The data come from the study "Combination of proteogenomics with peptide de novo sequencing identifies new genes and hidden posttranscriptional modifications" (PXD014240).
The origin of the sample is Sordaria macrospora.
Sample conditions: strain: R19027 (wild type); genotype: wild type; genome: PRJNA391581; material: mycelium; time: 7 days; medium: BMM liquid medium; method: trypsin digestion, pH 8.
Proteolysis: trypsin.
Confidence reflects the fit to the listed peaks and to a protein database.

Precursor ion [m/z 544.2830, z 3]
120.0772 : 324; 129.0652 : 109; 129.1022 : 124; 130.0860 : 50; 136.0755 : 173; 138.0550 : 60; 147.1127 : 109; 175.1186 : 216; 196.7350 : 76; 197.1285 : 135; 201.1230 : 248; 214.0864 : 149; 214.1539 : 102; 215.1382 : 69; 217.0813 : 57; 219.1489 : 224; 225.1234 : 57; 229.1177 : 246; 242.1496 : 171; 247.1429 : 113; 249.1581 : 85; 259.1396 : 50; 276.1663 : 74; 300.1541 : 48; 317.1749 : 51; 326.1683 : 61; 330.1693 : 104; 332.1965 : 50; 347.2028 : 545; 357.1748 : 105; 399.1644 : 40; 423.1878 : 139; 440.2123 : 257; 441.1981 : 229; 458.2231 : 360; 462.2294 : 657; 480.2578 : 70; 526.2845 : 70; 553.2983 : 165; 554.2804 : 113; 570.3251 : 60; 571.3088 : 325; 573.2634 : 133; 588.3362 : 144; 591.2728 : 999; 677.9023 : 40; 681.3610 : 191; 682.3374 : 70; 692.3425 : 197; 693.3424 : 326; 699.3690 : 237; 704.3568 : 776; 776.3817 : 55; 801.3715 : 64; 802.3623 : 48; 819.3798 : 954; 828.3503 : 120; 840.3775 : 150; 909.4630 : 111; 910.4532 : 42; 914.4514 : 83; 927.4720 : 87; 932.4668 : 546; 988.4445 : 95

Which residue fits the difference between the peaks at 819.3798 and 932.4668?
Gap 113.0870: leucine or isoleucine (L/I), residue mass 113.0841.

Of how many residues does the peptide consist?
Length: 14 residues.

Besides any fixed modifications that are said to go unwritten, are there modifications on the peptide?
No reportable modification.

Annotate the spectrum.
y1 175.1186 | y2 276.1663 | y3 347.2028 | y4 462.2294 | y5 591.2728 | y6 704.3568 | y7 819.3798 | y8 932.4668 | b2 242.1496 | b4 458.2231 | b5 571.3088 | b6 699.3690 | b8 927.4720 | y2-NH3 259.1396 | y5-H2O 573.2634 | y7-H2O 801.3715 | y7-NH3 802.3623 | y8-H2O 914.4514 | b2-NH3 225.1234 | b3-NH3 326.1683 | b4-H2O 440.2123 | b4-NH3 441.1981 | b5-H2O 553.2983 | b5-NH3 554.2804 | b6-H2O 681.3610 | b6-NH3 682.3374 | b8-H2O 909.4630 | b8-NH3 910.4532 | a2 214.1539 | int(LT-H2O) 197.1285 | int(DL-CO) 201.1230 | int(LT) 215.1382 | int(TD) 217.0813 | int(DL) 229.1177 | int(DLQ) 357.1748

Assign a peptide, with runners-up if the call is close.
1) QLTDLQLDLEDATR, firm

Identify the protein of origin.
C3H1-type domain-containing protein (SMACR_07226, A0A8S8ZRD7), residues 53 to 66.

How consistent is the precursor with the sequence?
The expected m/z is 544.2809, making the error +3.8 ppm.

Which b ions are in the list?
b2, b4, b5, b6 and b8.

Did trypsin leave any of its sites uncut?
None.